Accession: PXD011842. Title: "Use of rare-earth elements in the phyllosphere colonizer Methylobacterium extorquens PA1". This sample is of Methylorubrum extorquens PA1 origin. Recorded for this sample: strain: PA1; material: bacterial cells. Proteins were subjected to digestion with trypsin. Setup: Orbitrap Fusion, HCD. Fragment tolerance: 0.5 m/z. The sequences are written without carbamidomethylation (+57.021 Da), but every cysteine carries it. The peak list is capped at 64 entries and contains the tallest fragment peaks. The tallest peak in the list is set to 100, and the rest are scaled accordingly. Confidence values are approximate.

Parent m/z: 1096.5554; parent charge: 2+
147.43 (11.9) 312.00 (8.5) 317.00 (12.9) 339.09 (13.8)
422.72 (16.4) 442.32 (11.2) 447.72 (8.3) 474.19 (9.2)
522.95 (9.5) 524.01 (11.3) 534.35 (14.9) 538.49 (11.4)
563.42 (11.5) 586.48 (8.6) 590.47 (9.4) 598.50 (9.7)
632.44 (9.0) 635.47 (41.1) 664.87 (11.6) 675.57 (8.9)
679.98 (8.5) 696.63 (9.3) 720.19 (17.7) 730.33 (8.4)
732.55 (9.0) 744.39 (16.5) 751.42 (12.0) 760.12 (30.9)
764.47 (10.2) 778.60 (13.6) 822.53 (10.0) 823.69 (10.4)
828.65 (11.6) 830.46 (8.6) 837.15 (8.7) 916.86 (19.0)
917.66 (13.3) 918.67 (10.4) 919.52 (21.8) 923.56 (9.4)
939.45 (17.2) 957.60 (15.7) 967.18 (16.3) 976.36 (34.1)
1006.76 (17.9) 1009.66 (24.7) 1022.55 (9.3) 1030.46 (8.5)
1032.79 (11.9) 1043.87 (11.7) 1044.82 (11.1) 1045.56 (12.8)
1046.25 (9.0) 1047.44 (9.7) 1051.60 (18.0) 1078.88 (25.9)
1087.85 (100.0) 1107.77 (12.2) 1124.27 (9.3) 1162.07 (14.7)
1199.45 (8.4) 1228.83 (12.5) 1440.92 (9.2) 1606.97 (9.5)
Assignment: LQNEETELKTGGGTVTSAQTK
Estimated probability: 0.99
Elemental formula: C90H154N26O37 | Monoisotopic mass: 2191.0968 Da | Intensity explained: 30% | Backbone bonds with an ion: 7 of 20 | From protein: RNA polymerase sigma factor RpoD (rpoD, A0A2N9AYB8) | Protein positions: 276-296 | Taxon: Methylorubrum extorquens | Order not fixed by the main ion series: L1-Q2, N3-L8, G11-V15, S17-T20
Explained peaks: 147.43 = y1; 534.35 = y5; 586.48 = a5; 635.47 = y6; 939.45 = b8-H2O; 957.60 = b8; 976.36 = y19^2+; 1006.76 = y11; 1087.85 = p-H2O^2+; 1107.77 = y12; 1440.92 = b14-H2O